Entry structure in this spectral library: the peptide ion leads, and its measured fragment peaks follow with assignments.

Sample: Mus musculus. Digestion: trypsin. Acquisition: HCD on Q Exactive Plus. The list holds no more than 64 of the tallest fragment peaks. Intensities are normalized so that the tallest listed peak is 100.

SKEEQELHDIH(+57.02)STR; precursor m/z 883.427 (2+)
129.10 43 | 147.11 7 | 175.12 60 y1 | 216.13 16 b2 |
258.11 6 int EQ | 258.14 6 int KE | 276.17 15 y2 | 318.15 7 |
327.17 20 b3-H2O | 345.18 21 b3 | 363.20 49 y3 | 456.21 12 b4-H2O |
470.22 6 | 474.22 7 b4 | 498.21 25 | 540.26 7 y4-NH3 |
557.28 58 y4 | 602.28 14 b5 | 611.29 35 | 638.31 13 y10-NH3 2+ |
670.36 92 y5 | 684.85 6 | 702.34 8 b11 2+ | 710.36 21 |
711.34 27 y11 2+ | 721.34 6 | 731.32 19 b6 | 734.32 12 |
758.35 6 | 767.36 19 | 775.86 31 y12 2+ | 776.36 32 y12 2+ 13C |
778.84 6 | 785.39 71 y6 | 820.48 17 | 824.43 7 |
826.40 14 b7-H2O | 840.45 21 | 844.40 16 b7 | 844.53 6 |
845.52 7 | 848.44 6 | 849.42 7 | 866.45 19 |
867.45 40 | 873.47 26 | 874.42 25 p-H2O 2+ | 874.92 53 p-NH3 2+ |
901.96 19 | 902.46 26 | 922.44 100 y7 | 953.47 7 a8 |
981.46 24 b8 | 1035.53 50 y8 | 1096.49 32 b9 | 1132.57 6 |
1133.57 6 | 1164.57 43 y9 | 1209.58 17 b10 | 1275.61 14 y10-NH3 |
1292.63 24 y10 | 1403.66 18 b11 | 1421.68 23 y11 | 1550.71 14 y12
Estimated confidence: 90%